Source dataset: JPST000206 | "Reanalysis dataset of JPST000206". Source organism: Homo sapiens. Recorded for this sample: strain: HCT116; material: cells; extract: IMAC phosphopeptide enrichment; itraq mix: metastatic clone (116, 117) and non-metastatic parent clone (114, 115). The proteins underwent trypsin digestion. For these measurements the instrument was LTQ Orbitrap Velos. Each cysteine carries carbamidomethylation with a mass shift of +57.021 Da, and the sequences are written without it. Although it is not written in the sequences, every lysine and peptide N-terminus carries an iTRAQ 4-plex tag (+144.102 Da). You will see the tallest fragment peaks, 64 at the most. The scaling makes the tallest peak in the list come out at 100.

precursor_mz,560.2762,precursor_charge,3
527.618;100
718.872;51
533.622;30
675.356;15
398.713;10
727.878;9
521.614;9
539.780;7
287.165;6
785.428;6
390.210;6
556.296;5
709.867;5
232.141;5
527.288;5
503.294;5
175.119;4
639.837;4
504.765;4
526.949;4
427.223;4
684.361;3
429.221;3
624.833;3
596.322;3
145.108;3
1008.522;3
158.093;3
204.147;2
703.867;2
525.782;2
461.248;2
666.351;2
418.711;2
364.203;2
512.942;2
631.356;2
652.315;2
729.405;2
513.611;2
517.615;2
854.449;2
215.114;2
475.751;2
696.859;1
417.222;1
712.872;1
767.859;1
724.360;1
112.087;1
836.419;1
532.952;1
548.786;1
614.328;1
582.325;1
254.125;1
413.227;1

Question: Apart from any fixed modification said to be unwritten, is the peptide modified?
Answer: Yep: phosphorylation on S8.

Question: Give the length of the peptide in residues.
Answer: A total of 16 residues.

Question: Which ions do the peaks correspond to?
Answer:
175.119 y(1) +R
390.210 y(4) +GTG
503.294 y(5) +L
631.356 y(6) +Q
785.428 y(8) +GP
232.141 b(1) +S
417.222 b(4) +AGG
287.165 b(5)++ +R
364.203 b(7)++ +PG
158.093 y(1)-NH3
215.114 y(2)-NH3
614.328 y(6)-NH3
854.449 y(9)-H3PO4
1008.522 y(11)-H3PO4
504.765 y(11)-H3PO4++
639.837 y(14)-H3PO4++
556.296 b(5)-NH3
398.713 b(8)-H3PO4++
427.223 b(9)-H3PO4++
475.751 b(10)-H3PO4++
539.780 b(11)-H3PO4++
596.322 b(12)-H3PO4++
624.833 b(13)-H3PO4++
675.356 b(14)-H3PO4++
703.867 b(15)-H3PO4++
204.147 a(1)
527.618 precursor-H3PO4+++
112.087 imm. R-NH3
145.108 tag ion

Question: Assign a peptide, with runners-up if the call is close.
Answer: SAGGRPGS[+79.9663]GPQLGTGR - very high

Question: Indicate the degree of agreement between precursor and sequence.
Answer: We calculate m/z 560.2763, so the error is -0.1 ppm.

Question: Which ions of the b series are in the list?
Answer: b1, b4, b5 and b7.